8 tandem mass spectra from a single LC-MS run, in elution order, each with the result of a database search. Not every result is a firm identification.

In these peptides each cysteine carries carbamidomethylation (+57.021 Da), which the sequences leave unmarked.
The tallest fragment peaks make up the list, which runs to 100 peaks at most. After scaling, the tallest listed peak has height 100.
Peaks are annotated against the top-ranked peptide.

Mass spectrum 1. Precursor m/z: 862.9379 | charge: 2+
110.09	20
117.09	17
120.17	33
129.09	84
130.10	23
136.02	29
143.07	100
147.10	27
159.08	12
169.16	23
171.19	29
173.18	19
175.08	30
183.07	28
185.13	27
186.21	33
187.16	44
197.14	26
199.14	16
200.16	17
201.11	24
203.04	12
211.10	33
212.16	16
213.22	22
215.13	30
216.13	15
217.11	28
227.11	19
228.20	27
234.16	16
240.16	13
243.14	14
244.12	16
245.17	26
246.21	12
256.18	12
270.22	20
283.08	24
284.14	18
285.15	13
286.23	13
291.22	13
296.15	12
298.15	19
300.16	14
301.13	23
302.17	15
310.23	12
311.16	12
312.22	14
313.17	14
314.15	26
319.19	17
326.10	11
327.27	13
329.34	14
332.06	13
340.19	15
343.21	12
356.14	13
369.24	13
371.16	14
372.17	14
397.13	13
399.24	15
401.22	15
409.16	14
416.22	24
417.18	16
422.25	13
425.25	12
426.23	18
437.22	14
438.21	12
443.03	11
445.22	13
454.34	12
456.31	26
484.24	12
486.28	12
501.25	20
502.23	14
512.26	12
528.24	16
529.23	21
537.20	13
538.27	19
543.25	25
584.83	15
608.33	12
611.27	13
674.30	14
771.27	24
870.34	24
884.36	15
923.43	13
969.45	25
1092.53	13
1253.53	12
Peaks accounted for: y1 +K 147.10; y3 +SG 291.22; y4 +M 422.25; y5 +D 537.20; y6 +A 608.33; y7 +Y 771.27; y8 +V 870.34; y9 +V 969.45; y12 +GNI 1253.53; b2 +VQ 228.20; b5 +PFG 529.23; y1-H2O 129.09; y2-H2O 186.21; y2-NH3 187.16; b2-NH3 211.10; b4-H2O 454.34; b5-NH3 512.26; a2 200.16; a5 501.25; Imm-F 120.17; Imm-Y 136.02
Ranked matches:
- VQPFGNIVVYADMSGK | 99%
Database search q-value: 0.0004

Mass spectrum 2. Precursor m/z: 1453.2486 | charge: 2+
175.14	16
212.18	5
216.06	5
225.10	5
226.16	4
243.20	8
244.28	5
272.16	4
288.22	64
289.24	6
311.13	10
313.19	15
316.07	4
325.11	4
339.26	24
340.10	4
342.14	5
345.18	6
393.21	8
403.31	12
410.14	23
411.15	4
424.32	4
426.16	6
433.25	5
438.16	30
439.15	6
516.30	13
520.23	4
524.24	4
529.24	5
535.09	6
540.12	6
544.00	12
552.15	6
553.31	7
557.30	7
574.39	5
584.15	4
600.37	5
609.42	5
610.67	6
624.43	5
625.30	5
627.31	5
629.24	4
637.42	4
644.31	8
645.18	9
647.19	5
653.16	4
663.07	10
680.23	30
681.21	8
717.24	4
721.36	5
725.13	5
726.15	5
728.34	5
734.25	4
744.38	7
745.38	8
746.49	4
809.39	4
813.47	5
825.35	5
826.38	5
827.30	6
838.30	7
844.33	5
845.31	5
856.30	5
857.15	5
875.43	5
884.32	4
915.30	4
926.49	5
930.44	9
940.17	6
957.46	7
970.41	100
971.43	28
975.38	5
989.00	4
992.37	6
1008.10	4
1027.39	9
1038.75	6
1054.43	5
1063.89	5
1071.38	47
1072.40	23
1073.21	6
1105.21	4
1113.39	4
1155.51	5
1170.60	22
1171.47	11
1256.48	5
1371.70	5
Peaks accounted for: y1 +R 175.14; y2 +L 288.22; y3 +D 403.31; y4 +I 516.30; y5 +Q 644.31; y6 +T 745.38; y8 +PQ 970.41; y10 +VT 1170.60; b2 +(-17.03)-QL 225.10; b3 +N 339.26; b4 +V 438.16; b5 +N 552.15; b6 +Q 680.23; b9 +PNT 992.37; y5-NH3 627.31; y6-NH3 728.34; b5-NH3 535.09; b6-NH3 663.07; b9-NH3 975.38; a3 311.13; a4 410.14; a5 524.24; y9 or b10-H2O 1071.38; b4 M+1 439.15; b6 M+1 681.21; y6 M+1 746.49; y8 M+1 971.43; y10 M+1 1171.47
Ranked matches:
- (-17.03)-QLNVNQPNTPFGGGQTVVTPQTQIDLR | 99%
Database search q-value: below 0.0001

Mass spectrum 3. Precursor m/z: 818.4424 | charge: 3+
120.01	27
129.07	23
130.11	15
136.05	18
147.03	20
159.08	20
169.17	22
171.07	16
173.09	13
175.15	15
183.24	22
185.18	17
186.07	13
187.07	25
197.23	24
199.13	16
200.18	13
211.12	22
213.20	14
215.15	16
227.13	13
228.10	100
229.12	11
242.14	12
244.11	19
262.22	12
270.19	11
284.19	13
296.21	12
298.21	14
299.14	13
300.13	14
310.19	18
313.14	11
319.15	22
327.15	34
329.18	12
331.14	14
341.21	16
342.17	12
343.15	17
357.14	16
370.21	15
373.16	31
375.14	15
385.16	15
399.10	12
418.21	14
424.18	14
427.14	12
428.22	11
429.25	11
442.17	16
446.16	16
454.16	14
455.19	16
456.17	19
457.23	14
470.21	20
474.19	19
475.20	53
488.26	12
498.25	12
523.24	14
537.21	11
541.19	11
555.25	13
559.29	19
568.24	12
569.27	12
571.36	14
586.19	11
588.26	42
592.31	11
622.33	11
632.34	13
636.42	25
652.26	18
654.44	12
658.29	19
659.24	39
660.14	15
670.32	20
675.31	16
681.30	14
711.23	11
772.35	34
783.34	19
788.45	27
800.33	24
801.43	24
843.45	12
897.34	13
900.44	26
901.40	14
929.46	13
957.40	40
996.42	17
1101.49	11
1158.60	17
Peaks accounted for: y1 +K 147.03; y3 +GD 319.15; y4 +V 418.21; y5 +G 475.20; y6 +I 588.26; y7 +A 659.24; y8 +L 772.35; y9 +A 843.45; y10 +G 900.44; y11 +G 957.40; y13 +GS 1101.49; y14 +G 1158.60; b2 +LN 228.10; b3 +V 327.15; b4 +P 424.18; b5 +V 523.24; b6 +I 636.42; b8 +CT 897.34; b9 +V 996.42; y1-H2O 129.07; y2-H2O 244.11; y7 M+1 660.14; y10 M+1 901.40
Ranked matches:
- LNVPVICTVIGEGGSGGALAIGVGDK | 99%
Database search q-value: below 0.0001

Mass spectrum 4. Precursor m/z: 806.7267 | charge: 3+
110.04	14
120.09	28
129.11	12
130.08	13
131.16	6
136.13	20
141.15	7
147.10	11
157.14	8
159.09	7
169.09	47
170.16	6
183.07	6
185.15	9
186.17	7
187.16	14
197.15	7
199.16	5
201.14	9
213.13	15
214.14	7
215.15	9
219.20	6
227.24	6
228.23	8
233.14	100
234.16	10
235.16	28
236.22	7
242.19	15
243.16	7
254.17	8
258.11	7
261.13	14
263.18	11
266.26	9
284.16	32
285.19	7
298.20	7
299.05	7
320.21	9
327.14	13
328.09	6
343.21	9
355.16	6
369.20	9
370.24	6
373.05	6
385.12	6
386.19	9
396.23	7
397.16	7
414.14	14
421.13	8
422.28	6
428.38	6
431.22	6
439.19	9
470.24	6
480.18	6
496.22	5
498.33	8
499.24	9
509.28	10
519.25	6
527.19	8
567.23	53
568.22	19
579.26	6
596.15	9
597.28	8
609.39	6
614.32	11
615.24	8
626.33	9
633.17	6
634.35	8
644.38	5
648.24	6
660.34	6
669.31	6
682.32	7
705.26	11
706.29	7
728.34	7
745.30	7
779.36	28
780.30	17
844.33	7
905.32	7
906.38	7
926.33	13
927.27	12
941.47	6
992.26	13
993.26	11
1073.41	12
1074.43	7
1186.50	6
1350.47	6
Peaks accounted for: y1 +K 147.10; y2 +H 284.16; y3 +W 470.24; y4 +P 567.23; y5 +D 682.32; y6 +P 779.36; y8 +FF 1073.41; y9 +L 1186.50; y10^3 +Q 439.19; b2 +M(+15.99)I 261.13; y1-H2O 129.11; y1-NH3 130.08; a2 233.14; y7 or b16^2 926.33; Imm-H 110.04; Imm-F 120.09; Imm-W 159.09; y4 M+1 568.22; y6 M+1 780.30; y8 M+1 1074.43
Ranked matches:
- M(+15.99)IPDNSLSMVQLFFPDPWHK | 65%
- MIPDNSLSM(+15.99)VQLFFPDPWHK | 35%
The fragments leave the site open.

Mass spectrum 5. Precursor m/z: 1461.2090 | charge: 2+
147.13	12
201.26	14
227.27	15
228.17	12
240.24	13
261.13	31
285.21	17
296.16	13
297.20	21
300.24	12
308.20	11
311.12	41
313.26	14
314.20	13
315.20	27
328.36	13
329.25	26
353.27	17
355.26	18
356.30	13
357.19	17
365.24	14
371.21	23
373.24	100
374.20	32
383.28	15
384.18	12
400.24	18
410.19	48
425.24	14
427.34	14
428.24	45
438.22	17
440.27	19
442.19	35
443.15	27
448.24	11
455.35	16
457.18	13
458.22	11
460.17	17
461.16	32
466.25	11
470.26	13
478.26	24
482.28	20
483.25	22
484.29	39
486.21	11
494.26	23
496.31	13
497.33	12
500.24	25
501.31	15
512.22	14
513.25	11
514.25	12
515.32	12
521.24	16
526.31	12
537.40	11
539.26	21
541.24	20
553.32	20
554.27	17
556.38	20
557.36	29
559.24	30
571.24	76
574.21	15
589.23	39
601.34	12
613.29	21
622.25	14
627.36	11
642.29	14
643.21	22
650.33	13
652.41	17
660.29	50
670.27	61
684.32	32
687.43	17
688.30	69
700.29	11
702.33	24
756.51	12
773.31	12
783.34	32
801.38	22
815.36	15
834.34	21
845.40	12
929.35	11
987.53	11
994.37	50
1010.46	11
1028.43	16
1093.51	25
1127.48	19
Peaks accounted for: y1 +K 147.13; y3 +PE 373.24; y5 +WQ 687.43; y6 +F 834.34; y7 +C 994.37; y8 +V 1093.51; b3 +GAV 228.17; b4 +S 315.20; b5 +L 428.24; b6 +M 559.24; b7 +E 688.30; b8 +I 801.38; y4-H2O 483.25; b4-H2O 297.20; b5-H2O 410.19; b6-H2O 541.24; b7-H2O 670.27; b8-H2O 783.34; a5 400.24; a7 660.29; y3 M+1 374.20
Ranked matches:
- GAVSLMEIPTTGETLDNVVCFWQPEK | 90%
- GSIGLMEIPTTGETLDNVVCFWQPEK | 10%
Another sequence also explains some of the peaks.
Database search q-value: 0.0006

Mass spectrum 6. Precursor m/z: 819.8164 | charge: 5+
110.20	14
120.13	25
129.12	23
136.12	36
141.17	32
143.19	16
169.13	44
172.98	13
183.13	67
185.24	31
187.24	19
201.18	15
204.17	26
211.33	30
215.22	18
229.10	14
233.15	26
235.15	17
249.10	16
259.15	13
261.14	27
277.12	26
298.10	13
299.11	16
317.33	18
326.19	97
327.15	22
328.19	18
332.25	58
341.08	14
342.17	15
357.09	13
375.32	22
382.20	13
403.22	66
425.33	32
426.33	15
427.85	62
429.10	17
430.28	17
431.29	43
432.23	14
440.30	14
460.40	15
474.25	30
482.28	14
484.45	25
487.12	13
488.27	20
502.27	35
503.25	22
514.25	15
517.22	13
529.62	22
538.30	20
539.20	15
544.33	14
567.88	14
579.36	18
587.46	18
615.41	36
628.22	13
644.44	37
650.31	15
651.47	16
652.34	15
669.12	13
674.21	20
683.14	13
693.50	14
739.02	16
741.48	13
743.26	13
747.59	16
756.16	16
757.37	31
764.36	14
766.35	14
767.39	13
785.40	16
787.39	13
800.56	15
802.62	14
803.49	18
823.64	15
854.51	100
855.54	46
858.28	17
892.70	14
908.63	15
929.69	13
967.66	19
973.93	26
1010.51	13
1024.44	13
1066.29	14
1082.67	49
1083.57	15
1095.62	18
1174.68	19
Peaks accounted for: y2 +GK 204.17; y3 +L 317.33; y6 +DVL 644.44; y7 +L 757.37; y8 +P 854.51; y8^2 427.85; y9 +L 967.66; y10 +D 1082.67; b2 +AP 169.13; b3 +Y 332.25; b4 +A 403.22; b5 +V 502.27; b6 +I 615.41; b8 +GD 787.39; y1-H2O 129.12; a2 141.17; b19^2 or y18^2 1024.44; Imm-H 110.20; Imm-F 120.13; Imm-Y 136.12; y8 M+1 855.54; y10 M+1 1083.57
Ranked matches:
- APYAVIGDATEEQHLSLHDNHFDNQPIDLPLDVLLGK | 99%
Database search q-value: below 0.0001

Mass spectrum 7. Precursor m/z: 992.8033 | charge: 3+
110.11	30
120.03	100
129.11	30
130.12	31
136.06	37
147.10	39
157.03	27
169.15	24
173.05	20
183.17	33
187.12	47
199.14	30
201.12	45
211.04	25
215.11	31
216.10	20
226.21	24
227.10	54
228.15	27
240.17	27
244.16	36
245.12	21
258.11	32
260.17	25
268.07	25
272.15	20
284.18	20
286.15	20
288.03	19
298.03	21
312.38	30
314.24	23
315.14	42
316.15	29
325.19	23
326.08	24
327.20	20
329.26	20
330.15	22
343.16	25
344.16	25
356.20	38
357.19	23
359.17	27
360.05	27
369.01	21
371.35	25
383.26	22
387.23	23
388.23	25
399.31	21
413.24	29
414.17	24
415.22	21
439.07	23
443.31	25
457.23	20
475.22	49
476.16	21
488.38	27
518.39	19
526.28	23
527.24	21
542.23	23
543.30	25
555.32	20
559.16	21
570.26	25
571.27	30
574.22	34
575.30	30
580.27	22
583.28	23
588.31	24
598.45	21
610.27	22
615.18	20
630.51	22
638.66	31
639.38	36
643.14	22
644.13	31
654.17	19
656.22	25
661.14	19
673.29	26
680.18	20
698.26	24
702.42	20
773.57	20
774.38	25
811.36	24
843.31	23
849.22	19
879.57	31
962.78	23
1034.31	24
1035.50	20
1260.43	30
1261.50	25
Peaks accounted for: y1 +K 147.10; y2 +L 260.17; y4 +GA 388.23; y5 +S 475.22; y6 +V 574.22; y7 +V 673.29; y8 +T 774.38; y12 1260.43; b3 +ASV 258.11; b4 +G 315.14; y1-H2O 129.11; y5-H2O 457.23; Imm-F 120.03; Imm-Y 136.06; y5 M+1 476.16; y12 M+1 1261.50
Ranked matches:
- ASVGVM(+15.99)AEGEYTFGTAEPEEMTVVSGALK | 75%
- ASVGVMAEGEYTFGTAEPEEM(+15.99)TVVSGALK | 10%
The fragments leave the site open.

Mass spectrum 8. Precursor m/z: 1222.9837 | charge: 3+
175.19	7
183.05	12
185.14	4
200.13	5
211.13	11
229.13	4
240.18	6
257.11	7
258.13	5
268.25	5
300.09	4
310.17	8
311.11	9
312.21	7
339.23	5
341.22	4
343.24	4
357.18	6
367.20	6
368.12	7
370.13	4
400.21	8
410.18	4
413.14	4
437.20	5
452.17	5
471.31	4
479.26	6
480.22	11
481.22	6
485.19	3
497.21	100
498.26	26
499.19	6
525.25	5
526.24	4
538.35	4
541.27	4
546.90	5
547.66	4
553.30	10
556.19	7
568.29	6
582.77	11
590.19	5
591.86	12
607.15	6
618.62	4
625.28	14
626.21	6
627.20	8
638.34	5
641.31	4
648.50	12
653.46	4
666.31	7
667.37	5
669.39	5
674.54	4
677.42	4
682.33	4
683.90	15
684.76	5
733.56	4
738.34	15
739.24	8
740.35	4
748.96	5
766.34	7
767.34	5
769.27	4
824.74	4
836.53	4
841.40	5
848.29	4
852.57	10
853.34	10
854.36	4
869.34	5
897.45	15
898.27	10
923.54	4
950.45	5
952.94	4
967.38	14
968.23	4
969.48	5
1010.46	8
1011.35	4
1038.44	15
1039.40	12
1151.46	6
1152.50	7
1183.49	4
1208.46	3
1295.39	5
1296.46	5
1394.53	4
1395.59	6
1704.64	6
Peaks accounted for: y1 +R 175.19; y4 +PGA 400.21; y5 +P 497.21; y6 +Q 625.28; y7 +I 738.34; y8 +D 853.34; y9 +N 967.38; y10 +A 1038.44; y11 +I 1151.46; y16^2 852.57; b7 766.34; b9 +ML 1010.46; b10^2 +T 556.19; b11^2 +A 591.86; b12^2 +L 648.50; b13^2 +A 683.90; y5-H2O 479.26; y5-NH3 480.22; y9-NH3 950.45; b5-NH3 541.27; b11-H2O^2 582.77; a8 869.34; b17^2 or b8 897.45; y5 M+1 498.26; y6 M+1 626.21; y7 M+1 739.24; y8 M+1 854.36; y9 M+1 968.23; b9 M+1 1011.35; y10 M+1 1039.40
Ranked matches:
- LGCINHAMLTALAVEQAGLPLVGWIANDIQPPGAR | 99%
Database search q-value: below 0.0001

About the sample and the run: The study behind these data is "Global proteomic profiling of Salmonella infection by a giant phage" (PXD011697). Organism(s): Salmonella phage SPN3US. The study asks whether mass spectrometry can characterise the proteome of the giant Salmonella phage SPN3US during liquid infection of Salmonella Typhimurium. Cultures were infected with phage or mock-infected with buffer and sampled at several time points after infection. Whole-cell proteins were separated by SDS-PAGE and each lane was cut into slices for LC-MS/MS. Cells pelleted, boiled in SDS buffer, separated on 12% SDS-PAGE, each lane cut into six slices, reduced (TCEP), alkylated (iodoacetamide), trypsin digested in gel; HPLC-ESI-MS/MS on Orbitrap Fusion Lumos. Recorded for this sample: material: cells; medium: M9CA medium with glucose. The protein sample was treated with trypsin for digestion. Recorded on Orbitrap Fusion Lumos. Low-resolution MS/MS; allow 0.5 m/z on fragment masses.